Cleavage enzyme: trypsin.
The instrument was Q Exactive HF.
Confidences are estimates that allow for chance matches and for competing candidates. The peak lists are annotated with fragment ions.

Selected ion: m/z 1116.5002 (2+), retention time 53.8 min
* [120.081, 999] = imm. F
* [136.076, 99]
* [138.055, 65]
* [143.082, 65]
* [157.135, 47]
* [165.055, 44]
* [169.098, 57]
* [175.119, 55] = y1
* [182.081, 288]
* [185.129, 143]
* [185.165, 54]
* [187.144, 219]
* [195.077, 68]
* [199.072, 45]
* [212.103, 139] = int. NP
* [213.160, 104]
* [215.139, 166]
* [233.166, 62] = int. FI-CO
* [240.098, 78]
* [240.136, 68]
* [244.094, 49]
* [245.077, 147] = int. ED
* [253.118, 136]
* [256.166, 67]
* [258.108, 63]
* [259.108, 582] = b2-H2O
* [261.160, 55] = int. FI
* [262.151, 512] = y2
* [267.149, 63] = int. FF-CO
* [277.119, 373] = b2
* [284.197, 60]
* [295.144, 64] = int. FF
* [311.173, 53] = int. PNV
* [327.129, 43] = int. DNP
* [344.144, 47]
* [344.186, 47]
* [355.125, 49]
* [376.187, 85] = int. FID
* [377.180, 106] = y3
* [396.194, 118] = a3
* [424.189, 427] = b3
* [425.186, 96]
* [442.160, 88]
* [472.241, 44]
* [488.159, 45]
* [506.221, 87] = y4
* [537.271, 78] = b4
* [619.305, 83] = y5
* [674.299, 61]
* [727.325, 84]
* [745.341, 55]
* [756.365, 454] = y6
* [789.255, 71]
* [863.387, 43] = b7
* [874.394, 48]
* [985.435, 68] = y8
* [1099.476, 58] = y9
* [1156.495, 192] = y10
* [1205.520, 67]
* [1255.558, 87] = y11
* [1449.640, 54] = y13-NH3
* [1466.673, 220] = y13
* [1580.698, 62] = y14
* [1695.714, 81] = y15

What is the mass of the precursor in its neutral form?
Applying (m/z − 1.00728) × 2 yields 2230.986 Da.

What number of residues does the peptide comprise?
Number of residues: 19.

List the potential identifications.
[+42.0106]-SFFIDNPNVGNNDHLEDSR [99%]

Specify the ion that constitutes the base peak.
The signal at m/z 120.081 corresponds to imm. F, namely the immonium ion of phenylalanine.